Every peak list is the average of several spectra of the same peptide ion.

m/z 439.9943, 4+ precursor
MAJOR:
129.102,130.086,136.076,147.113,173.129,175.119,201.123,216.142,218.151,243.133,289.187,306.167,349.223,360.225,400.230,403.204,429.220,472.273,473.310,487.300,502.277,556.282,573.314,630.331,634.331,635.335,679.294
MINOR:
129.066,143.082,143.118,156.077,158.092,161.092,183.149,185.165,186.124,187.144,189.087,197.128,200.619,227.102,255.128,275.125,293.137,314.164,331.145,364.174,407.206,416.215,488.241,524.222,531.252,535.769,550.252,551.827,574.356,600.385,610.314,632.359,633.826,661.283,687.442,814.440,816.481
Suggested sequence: TGRN(+0.98)PQTGKEITIAAAK, 0.95
Modified residues: deamidation on N4; Calculated mass: 1755.9479 Da; Source protein: DNA-binding protein HU-beta (hupB, P0ACF4); Residues: 59-75; Protein's organism: Escherichia coli
Ion assignments:
129.10 → y1-H2O
130.09 → y1-NH3
147.11 → y1
158.09 → b3²⁺
201.12 → y2-NH3
218.15 → y2
255.13 → b5-H2O²⁺
289.19 → y3
360.23 → y4
400.23 → y8-NH3²⁺
416.22 → int. TGKE
472.27 → int. KEIT
473.31 → y5
535.77 → b10²⁺
551.83 → y11²⁺
574.36 → y6
633.83 → b12-H2O²⁺
687.44 → y7
816.48 → y8

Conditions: In terms of species, the sample is from Escherichia coli. The spectra were recorded with HCD fragmentation.